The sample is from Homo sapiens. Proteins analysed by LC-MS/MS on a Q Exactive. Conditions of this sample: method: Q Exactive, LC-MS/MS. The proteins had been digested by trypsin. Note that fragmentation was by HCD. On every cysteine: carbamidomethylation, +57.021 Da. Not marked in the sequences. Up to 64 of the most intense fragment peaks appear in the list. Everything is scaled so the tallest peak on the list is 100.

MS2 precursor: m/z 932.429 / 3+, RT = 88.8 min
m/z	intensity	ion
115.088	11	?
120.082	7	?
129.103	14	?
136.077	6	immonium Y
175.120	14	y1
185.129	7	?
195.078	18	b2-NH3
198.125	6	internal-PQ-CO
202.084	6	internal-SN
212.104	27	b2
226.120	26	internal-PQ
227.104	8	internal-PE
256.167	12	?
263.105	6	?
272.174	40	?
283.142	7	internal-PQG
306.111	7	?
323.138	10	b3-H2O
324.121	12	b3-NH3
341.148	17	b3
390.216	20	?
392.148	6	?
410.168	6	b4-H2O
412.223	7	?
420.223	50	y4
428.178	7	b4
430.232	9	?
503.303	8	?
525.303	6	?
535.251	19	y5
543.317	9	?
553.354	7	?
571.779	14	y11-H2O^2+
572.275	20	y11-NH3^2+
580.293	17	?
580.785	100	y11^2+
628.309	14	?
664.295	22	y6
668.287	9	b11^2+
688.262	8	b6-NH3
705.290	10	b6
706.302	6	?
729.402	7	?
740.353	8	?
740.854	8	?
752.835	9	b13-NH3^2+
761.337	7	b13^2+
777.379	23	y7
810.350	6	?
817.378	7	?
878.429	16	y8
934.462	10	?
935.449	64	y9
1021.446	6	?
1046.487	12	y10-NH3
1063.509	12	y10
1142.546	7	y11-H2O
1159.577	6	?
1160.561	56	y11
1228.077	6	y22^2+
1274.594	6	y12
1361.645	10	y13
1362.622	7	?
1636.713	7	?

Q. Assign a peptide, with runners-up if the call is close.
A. NPESNYCLKNDVSNPQGTLQ[Deamidated]DGTSR
Confidence: firm